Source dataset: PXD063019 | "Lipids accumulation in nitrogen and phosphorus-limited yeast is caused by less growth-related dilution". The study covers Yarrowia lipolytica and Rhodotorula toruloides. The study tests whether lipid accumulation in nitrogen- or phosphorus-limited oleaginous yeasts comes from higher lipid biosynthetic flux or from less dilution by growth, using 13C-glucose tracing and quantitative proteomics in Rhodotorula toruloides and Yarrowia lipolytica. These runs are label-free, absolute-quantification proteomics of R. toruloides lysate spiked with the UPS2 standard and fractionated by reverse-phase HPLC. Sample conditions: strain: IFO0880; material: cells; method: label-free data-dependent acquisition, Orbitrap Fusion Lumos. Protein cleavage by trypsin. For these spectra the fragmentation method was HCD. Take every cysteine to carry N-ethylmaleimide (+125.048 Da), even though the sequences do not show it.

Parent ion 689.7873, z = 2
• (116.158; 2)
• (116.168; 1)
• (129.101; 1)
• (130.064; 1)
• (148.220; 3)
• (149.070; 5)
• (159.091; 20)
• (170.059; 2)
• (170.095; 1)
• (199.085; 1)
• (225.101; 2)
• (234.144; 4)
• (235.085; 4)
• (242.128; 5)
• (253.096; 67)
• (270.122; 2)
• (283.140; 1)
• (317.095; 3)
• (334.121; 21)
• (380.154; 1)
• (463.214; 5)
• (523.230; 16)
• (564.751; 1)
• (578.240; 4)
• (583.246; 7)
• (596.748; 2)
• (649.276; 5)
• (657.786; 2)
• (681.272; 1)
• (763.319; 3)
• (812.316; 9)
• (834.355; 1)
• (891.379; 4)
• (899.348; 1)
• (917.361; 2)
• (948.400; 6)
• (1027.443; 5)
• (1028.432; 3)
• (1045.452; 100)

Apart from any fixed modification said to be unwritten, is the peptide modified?
The answer is yes: oxidation on M2.

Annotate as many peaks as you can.
129.101 = y1-H2O, 159.091 = immonium W, 234.144 = y2, 270.122 = b2-CH4SO, 283.140 = internal PGGA, 334.121 = b2, 463.214 = y5, 523.230 = y12++, 564.751 = y13-CH4SO++, 578.240 = y6, 596.748 = y13++, 649.276 = y7, 657.786 = parent-CH4SO++, 681.272 = parent-NH3++, 763.319 = y8, 834.355 = y9, 891.379 = y10, 948.400 = y11, 1027.443 = y12-H2O, 1028.432 = y12-NH3, 1045.452 = y12

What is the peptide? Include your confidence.
WM[Oxidation]PGGANADGGDSK (99%)

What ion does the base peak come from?
m/z 1045.452 is labelled y12, which refers to the last 12 residues (PGGANADGGDSK), charge 1+.

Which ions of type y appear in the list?
y2, y5, y6, y7, y8, y9, y10, y11, y12 and y13.